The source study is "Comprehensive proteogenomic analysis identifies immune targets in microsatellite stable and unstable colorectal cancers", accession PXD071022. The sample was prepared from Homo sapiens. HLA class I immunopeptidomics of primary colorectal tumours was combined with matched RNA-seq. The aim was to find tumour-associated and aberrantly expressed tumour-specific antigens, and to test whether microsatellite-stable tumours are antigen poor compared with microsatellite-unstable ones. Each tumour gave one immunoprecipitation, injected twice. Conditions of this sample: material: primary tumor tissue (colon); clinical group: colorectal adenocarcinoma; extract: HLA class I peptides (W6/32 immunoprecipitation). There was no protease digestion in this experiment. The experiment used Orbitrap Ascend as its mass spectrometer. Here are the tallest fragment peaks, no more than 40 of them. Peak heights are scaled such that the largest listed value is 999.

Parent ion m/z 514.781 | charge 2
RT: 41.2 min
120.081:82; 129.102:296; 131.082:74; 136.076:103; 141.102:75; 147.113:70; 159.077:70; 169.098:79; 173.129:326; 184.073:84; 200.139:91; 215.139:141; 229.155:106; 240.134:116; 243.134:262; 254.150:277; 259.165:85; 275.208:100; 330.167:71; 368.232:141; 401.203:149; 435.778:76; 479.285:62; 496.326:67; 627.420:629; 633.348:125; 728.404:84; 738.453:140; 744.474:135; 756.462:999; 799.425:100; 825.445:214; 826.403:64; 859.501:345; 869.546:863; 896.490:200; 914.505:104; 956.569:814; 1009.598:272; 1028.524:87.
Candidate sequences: none found